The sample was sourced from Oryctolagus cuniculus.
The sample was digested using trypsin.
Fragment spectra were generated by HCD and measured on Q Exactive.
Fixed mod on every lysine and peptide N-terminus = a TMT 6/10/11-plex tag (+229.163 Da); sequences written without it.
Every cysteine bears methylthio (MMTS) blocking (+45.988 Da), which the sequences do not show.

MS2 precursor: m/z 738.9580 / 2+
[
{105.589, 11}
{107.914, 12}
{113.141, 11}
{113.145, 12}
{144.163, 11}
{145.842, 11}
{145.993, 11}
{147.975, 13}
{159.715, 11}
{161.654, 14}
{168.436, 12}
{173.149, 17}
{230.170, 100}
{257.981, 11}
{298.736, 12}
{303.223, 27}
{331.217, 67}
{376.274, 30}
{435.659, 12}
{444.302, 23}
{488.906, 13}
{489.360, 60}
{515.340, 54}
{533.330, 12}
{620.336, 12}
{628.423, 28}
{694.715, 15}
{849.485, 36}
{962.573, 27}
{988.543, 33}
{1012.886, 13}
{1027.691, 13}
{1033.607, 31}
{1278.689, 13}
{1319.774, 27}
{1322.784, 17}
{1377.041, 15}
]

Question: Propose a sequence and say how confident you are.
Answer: TIALSASDLK
Probability: 99%
Alternatives: none close

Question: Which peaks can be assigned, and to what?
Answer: 230.170 intact tag, 303.223 a1, 331.217 b1, 376.274 y1, 444.302 b2, 489.360 y2, 515.340 b3, 628.423 b4, 849.485 y6, 962.573 y7, 988.543 b8, 1033.607 y8

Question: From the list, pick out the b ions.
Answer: b1, b2, b3, b4 and b8.

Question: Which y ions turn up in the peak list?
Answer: y1, y2, y6, y7 and y8.

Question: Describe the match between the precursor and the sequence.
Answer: The error is +3.4 ppm, given a calculated m/z of 738.9555.